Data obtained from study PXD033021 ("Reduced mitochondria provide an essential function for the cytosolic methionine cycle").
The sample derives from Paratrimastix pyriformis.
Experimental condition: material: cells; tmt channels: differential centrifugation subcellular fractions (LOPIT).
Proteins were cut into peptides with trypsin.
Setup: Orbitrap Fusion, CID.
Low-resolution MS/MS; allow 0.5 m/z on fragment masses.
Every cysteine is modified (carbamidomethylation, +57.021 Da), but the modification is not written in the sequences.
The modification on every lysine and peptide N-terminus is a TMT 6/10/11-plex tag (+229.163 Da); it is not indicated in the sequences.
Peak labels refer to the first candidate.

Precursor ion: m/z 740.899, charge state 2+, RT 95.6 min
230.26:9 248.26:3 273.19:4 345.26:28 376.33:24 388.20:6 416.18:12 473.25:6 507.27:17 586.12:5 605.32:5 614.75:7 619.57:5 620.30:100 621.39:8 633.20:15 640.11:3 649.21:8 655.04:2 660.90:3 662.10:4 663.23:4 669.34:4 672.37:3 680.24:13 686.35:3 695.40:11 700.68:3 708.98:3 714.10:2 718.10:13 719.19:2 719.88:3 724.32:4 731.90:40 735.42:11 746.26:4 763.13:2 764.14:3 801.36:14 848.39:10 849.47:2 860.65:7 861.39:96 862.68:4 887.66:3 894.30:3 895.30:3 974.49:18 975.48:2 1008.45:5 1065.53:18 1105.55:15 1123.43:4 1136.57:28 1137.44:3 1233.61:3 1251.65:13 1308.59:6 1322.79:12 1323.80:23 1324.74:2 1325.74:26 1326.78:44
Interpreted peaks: 376.33 = y1, 507.27 = y2, 620.30 = y3, 735.42 = y4, 848.39 = y5, 1008.45 = y6, 1065.53 = y7, 1136.57 = y8, 345.26 = b1, 416.18 = b2, 473.25 = b3, 633.20 = b4, 746.26 = b5, 861.39 = b6, 974.49 = b7, 1105.55 = b8, 388.20 = a2, 605.32 = a4, 731.90 = p-H2O^2, 621.39 = y3+i, 849.47 = y5+i, 975.48 = b7+i, 1137.44 = y8+i
Peptide matches:
#1 DAGCLDLMK	99%
Formula: C57[13C]8H111N13[15N]2O19S2
Backbone bonds with an ion: 8 of 8
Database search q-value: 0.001
From protein: Nucleolar protein 58 (PAPYR_4660, A0ABQ8URK7)
Protein's organism: Paratrimastix pyriformis
Precursor neutral mass: 1479.783 Da
Order taken from the database: none